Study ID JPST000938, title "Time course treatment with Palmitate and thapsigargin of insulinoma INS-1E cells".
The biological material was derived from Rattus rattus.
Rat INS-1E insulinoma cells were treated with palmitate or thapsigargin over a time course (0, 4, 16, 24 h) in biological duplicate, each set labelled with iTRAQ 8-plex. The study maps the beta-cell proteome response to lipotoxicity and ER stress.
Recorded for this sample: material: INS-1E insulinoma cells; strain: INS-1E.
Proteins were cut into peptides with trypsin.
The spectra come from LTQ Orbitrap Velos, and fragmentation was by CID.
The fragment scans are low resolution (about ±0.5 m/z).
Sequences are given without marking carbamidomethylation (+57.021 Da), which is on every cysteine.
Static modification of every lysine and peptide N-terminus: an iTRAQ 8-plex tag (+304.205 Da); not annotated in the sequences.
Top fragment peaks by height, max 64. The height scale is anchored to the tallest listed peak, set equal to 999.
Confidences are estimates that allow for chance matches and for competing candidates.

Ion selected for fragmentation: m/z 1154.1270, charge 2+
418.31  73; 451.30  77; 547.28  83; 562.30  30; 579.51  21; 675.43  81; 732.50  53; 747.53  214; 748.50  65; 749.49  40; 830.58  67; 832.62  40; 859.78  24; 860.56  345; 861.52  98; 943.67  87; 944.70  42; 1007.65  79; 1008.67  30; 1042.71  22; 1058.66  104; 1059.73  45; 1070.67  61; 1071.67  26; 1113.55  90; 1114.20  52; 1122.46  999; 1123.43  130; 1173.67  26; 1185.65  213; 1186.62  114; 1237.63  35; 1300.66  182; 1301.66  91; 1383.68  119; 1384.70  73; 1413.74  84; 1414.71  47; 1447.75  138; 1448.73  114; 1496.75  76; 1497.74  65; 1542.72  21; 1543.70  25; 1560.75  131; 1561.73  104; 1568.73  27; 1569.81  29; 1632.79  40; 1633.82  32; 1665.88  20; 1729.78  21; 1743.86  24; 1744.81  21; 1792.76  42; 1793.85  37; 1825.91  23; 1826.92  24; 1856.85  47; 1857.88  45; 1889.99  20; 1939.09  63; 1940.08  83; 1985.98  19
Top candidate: LEQGQPIDDLM(+15.99)PAQK 99%
Matched intensity: 76%
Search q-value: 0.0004
Protein match: Creatine kinase B-type (Ckb, P07335)
Observed mass: 2306.239 Da
Residues the ladder does not order: P6-I7, P12-A13
Ions assigned: 418.31 b1 | 451.30 y1 | 547.28 b2 | 562.30 y2-NH3 | 579.51 y2 | 675.43 b3 | 732.50 b4 | 747.53 y4 | 748.50 y4 isotope | 832.62 a5 | 860.56 b5 | 861.52 b5 isotope | 1007.65 y6 | 1008.67 y6 isotope | 1042.71 a7 | 1070.67 b7 | 1071.67 b7 isotope | 1122.46 y7 | 1123.43 y7 isotope | 1185.65 b8 | 1186.62 b8 isotope | 1237.63 y8 | 1300.66 b9 | 1301.66 b9 isotope | 1413.74 b10 | 1414.71 b10 isotope | 1447.75 y10 | 1448.73 y10 isotope | 1542.72 b11-H2O | 1543.70 b11-NH3 | 1560.75 b11 | 1561.73 b11 isotope | 1632.79 y12 | 1633.82 y12 isotope | 1743.86 y13-NH3 | 1744.81 y13-NH3 isotope | 1856.85 b14 | 1857.88 b14 isotope | 1889.99 y14